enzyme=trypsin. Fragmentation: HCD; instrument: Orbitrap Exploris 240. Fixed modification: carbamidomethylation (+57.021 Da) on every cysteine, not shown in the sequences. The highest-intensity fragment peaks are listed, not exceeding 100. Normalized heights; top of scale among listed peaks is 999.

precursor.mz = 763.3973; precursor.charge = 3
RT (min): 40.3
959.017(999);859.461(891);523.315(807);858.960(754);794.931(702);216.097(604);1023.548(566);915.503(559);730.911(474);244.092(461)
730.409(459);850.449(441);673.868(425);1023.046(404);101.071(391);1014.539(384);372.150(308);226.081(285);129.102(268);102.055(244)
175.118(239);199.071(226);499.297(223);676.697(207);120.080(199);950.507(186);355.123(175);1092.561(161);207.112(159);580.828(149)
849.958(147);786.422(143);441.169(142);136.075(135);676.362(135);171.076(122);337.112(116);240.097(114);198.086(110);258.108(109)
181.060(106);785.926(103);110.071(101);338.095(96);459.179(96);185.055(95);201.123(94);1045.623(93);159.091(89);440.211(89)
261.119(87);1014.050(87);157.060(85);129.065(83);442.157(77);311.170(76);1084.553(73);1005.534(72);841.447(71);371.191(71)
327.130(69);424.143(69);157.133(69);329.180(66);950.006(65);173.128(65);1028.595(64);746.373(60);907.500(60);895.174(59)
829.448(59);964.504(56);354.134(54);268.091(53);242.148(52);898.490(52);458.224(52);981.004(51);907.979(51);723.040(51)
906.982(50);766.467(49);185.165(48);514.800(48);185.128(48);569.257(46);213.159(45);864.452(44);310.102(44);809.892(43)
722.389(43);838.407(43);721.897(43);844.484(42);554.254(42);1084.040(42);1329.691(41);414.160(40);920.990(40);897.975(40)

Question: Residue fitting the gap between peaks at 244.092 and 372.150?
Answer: The peaks are 128.058 apart, matching glutamine (Q) with residue mass 128.059.

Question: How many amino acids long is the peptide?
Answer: Length: 18 residues.

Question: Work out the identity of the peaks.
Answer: 101.071 immonium Q, 102.055 immonium E, 136.075 immonium Y, 159.091 immonium W, 173.128 int. SL-CO, 175.118 y1, 201.123 int. SL, 216.097 a2, 226.081 b2-H2O, 240.097 int. EQ-H2O, 242.148 int. LQ, 244.092 b2, 258.108 int. EQ, 311.170 int. QSL-H2O, 329.180 int. QSL, 355.123 b3-NH3, 371.191 int. LQE, 372.150 b3, 441.169 b4-H2O, 442.157 b4-NH3, 458.224 int. EQSL, 459.179 b4, 499.297 y4, 514.800 y8-NH3 2+, 523.315 y8 2+, 554.254 b5-H2O, 580.828 y9 2+, 673.868 y10 2+, 721.897 y11-NH3 2+, 730.409 y11 2+, 730.911 y11 2+ 13C, 766.467 y6-NH3, 785.926 y12-H2O 2+, 786.422 y12-NH3 2+, 794.931 y12 2+, 849.958 y13-H2O 2+, 850.449 y13-NH3 2+, 858.960 y13 2+, 859.461 y13 2+ 13C, 906.982 y14-NH3 2+, 915.503 y14 2+, 950.006 y15-H2O 2+, 950.507 y15-NH3 2+, 959.017 y15 2+, 1014.050 y16-H2O 2+, 1014.539 y16-NH3 2+, 1023.046 y16 2+, 1023.548 y16 2+ 13C, 1028.595 y8-NH3, 1045.623 y8, 1329.691 y10-NH3

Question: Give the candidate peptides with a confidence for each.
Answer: NEQSLQEIWDYVKRPNLR - confident

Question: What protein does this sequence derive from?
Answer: LINE-1 retrotransposable element ORF1 protein (L1RE1, Q9UN81), residues 142 to 159.